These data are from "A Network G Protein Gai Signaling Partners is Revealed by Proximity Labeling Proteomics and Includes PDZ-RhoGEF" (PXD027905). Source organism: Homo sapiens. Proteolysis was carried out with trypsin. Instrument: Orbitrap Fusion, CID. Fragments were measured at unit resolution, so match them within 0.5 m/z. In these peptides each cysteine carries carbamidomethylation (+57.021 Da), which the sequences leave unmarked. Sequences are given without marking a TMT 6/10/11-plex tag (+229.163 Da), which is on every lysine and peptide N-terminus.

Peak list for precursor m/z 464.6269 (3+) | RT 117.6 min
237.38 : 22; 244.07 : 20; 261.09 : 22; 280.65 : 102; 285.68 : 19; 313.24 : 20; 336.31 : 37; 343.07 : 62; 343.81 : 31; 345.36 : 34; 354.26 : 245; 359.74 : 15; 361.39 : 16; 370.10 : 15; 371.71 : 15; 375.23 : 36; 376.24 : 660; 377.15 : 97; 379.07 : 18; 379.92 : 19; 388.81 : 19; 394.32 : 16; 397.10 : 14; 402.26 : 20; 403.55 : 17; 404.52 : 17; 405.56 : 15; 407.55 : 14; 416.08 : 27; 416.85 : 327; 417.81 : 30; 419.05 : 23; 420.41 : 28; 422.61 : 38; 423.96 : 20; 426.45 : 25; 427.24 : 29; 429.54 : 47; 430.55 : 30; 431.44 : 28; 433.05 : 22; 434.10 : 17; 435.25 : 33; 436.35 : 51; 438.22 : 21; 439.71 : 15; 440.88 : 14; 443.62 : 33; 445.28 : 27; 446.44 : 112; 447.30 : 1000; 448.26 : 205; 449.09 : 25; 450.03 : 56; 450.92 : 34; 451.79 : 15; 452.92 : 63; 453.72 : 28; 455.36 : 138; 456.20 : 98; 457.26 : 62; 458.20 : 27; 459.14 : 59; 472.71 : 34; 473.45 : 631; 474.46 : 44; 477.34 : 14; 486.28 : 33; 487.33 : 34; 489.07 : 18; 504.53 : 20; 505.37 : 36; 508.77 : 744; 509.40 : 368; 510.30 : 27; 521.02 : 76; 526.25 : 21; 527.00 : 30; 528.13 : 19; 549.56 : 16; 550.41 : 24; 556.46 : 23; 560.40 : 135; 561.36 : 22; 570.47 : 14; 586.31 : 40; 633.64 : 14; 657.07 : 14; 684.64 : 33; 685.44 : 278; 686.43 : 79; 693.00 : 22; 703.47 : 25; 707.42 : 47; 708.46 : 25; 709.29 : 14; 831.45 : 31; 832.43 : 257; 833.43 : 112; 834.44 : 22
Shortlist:
1) QEVVFLAK (0.99)
Molecular formula: C60[13C]8H112N12[15N]2O16; Calculated mass: 1390.8590 Da; Precursor mass error: -0.1 ppm; Matched intensity: 64%; Bonds covered: 6 of 7; Protein's organism: Homo sapiens; Order taken from the database: Q1-E2
Interpreted peaks:
- 376.24: y(1)
- 447.30: y(2)
- 560.40: y(3)
- 280.65: y(3)++
- 707.42: y(4)
- 354.26: y(4)++
- 487.33: b(2)
- 586.31: b(3)
- 685.44: b(4)
- 832.43: b(5)
- 416.85: b(5)++
- 473.45: b(6)++
- 508.77: b(7)++
- 377.15: y(1) isotope
- 448.26: y(2) isotope
- 561.36: y(3) isotope
- 686.43: b(4) isotope
- 708.46: y(4) isotope
- 833.43: b(5) isotope